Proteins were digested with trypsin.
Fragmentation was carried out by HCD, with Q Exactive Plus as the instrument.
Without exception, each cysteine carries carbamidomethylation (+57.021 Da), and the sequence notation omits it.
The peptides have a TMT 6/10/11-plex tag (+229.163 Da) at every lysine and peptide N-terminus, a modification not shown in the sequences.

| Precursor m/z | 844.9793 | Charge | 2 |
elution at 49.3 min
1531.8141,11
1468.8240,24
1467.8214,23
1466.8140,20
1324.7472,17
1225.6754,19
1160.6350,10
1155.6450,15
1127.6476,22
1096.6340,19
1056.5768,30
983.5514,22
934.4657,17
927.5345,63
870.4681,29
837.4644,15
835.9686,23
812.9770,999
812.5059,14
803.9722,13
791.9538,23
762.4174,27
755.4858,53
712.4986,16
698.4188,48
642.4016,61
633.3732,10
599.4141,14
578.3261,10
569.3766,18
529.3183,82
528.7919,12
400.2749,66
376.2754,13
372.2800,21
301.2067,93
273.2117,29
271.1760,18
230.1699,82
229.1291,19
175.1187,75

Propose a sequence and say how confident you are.
AVELLGDEVM[Oxidation]VLR
Certainty: firm, 99%

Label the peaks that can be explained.
* 175.1187 = y1
* 633.3732 = y5
* 762.4174 = y6
* 934.4657 = y8
* 1160.6350 = y10
* 301.2067 = b1
* 400.2749 = b2
* 529.3183 = b3
* 642.4016 = b4
* 755.4858 = b5
* 812.5059 = b6
* 927.5345 = b7
* 1056.5768 = b8
* 1155.6450 = b9
* 271.1760 = y2-NH3
* 569.3766 = y5-CH4SO
* 698.4188 = y6-CH4SO
* 870.4681 = y8-CH4SO
* 983.5514 = y9-CH4SO
* 1096.6340 = y10-CH4SO
* 1225.6754 = y11-CH4SO
* 1324.7472 = y12-CH4SO
* 273.2117 = a1
* 372.2800 = a2
* 1127.6476 = a9
* 812.9770 = parent-CH4SO++
* 835.9686 = parent-H2O++
* 230.1699 = tag ion

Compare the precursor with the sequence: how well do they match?
The calculated m/z is 844.9764, so the error is +3.5 ppm.

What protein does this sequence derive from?
Aminodeoxychorismate lyase (E8L03_08820, A0ABX6NFM4), residues 241 to 253; the same sequence is also encoded elsewhere (other genes: 1).

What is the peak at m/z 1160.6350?
That peak, m/z 1160.6350, is y10: the last 10 residues (LLGDEVMVLR), charge 1+.

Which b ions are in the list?
b1, b2, b3, b4, b5, b6, b7, b8 and b9.